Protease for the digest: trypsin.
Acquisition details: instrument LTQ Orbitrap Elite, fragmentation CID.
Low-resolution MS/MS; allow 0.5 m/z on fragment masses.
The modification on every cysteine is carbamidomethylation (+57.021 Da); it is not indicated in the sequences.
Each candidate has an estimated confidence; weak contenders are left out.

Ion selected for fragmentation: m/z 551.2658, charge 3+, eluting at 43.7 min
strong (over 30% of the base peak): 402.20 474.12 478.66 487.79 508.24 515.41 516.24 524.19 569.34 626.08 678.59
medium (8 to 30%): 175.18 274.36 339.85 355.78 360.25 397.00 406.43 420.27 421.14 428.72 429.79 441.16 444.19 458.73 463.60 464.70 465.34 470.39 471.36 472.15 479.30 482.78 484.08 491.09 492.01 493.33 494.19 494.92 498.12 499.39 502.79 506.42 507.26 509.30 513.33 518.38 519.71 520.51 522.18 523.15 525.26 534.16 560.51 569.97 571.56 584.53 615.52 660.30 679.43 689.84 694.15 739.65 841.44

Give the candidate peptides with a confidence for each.
- RHGDEDTYYLQVR, 99%

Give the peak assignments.
- 515.41: y4
- 678.59: y5
- 487.79: b8^2
- 569.34: b9^2
- 626.08: b10^2
- 402.20: y3
- 406.43: b7^2
- 175.18: y1
- 679.43: y5 isotope
- 739.65: b12^2 or y12-H2O^2
- 472.15: y7^2
- 355.78: b6^2
- 274.36: y2
- 689.84: b11^2
- 841.44: y6

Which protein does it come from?
Tumor protein p73 (TP73, O15350), residues 348 to 360.